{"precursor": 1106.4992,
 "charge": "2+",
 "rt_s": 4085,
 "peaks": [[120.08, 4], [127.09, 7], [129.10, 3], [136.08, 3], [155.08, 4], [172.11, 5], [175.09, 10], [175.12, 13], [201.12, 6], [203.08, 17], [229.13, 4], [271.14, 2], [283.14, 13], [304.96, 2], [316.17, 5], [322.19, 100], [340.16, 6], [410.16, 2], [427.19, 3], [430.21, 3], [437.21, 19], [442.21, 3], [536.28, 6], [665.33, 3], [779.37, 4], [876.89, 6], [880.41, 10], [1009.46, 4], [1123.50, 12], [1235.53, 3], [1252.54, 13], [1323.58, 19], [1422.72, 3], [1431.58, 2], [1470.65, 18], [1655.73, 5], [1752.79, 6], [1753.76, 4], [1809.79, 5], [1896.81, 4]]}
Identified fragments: y1 at 175.12 | y2 at 322.19 | y3 at 437.21 | y4 at 536.28 | y5 at 665.33 | y6 at 779.37 | y7 at 880.41 | y8 at 1009.46 | y9 at 1123.50 | y10 at 1252.54 | y11 at 1323.58 | y12 at 1470.65 | y14 at 1655.73 | y15 at 1752.79 | y15++ at 876.89 | y16 at 1809.79 | y17 at 1896.81 | b2 at 203.08 | b3 at 316.17 | y10-NH3 at 1235.53 | b5-H2O at 442.21 | a2 at 175.09 | int GP-CO at 127.09 | int GP at 155.08 | int LS at 201.12 | int PGQ at 283.14 | int GPGQ at 340.16 | int PGQF at 430.21 | immonium F at 120.08
Match: AMLSGPGQFAENETNEVN[Deamidated]FR (prob. 0.99)
Calculated mass: 2210.9902 Da
Precursor mass error: -2.9 ppm
Backbone bonds with an ion: 17 of 19
Precursor neutral mass: 2210.984 Da

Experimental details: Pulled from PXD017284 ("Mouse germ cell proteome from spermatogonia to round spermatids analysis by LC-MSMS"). Source organism: Mus musculus. Experimental condition: material: male germ cells; fraction: fraction 1. Digestion: trypsin. Tandem mass spectra were obtained on Q Exactive HF by means of HCD fragmentation.